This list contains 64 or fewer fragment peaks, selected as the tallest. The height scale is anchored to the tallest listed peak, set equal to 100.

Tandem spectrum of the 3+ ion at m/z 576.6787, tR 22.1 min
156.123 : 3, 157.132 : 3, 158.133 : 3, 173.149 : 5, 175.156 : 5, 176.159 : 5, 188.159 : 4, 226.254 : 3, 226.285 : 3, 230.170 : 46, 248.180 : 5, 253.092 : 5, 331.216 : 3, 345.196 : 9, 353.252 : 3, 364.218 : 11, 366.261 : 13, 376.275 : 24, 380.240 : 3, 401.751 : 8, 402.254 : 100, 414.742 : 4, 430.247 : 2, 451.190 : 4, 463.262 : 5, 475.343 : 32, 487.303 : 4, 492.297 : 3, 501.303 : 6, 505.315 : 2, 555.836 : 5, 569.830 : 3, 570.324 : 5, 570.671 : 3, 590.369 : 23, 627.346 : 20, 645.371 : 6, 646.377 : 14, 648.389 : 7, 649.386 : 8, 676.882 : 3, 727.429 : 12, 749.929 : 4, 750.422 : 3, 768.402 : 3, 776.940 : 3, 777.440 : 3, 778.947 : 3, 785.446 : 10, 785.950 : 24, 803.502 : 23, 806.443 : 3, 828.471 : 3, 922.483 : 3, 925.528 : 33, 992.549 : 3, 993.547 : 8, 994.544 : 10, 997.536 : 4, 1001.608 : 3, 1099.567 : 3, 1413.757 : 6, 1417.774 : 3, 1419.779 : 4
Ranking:
* (tmt)-TK(tmt)DPTHDVK(tmt) 99%
Modified residues: a TMT 6/10/11-plex tag on the N-terminus, a TMT 6/10/11-plex tag on K2 and a TMT 6/10/11-plex tag on K9 | Theoretical neutral mass: 1727.0186 Da | Explained intensity: 61% | Backbone bonds with an ion: 7 of 8 | Taxon: Homo sapiens | Neutral mass: 1727.014 Da | Residues the ladder does not order: K2-D3
Interpreted peaks:
230.170	intact tag
253.092	int. HD
331.216	b1
364.218	y4^2
376.275	y1
402.254	b3^2
414.742	y5^2
451.190	int. DPTH
475.343	y2
492.297	b5-18^2
501.303	b5^2
569.830	b6^2
570.671	prec-18^3
590.369	y3
627.346	b7^2
676.882	b8^2
727.429	y4
803.502	b3
828.471	y5
925.528	y6
1001.608	b5

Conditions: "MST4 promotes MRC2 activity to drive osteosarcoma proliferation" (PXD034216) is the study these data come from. The sample was prepared from Homo sapiens. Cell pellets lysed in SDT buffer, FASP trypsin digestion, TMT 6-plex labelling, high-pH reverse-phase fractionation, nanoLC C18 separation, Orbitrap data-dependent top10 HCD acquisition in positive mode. The proteins were cleaved with trypsin. The spectra come from Orbitrap Fusion, and fragmentation was by HCD.